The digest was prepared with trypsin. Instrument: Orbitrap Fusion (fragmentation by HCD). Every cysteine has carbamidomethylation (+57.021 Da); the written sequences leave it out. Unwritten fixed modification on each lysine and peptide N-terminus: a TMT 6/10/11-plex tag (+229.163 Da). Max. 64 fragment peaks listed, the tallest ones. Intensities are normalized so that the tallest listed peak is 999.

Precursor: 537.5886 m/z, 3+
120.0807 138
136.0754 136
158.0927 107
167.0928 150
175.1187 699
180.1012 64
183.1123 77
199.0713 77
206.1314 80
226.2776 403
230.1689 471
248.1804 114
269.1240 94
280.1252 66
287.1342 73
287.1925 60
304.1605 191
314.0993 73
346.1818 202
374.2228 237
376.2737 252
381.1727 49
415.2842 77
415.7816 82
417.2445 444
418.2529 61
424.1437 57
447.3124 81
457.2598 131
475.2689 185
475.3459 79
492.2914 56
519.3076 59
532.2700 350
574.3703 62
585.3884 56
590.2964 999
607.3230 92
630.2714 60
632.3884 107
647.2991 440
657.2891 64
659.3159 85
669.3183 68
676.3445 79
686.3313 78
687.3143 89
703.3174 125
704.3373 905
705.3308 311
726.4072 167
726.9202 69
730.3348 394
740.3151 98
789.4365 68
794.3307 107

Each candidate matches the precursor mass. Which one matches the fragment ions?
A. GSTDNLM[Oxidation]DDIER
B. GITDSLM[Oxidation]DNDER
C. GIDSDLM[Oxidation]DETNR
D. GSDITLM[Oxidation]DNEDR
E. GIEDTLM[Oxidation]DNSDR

A fits best. The b and y ion matches total 11 for A, 3 for B, 2 for C, 3 for D and 2 for E.

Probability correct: 99%
Marked peaks: 590.2964: b4, 704.3373: b5, 175.1187: y1, 230.1689: cleaved tag, 417.2445: y3, 647.2991: y5, 730.3348: y6-64, 532.2700: y4, 374.2228: b2, 304.1605: y2, 475.2689: b3, 457.2598: b3-18, 158.0927: y1-17, 794.3307: y6, 687.3143: b5-17, 676.3445: a5, 686.3313: b5-18, 287.1342: y2-17, 287.1925: b1, 630.2714: y5-17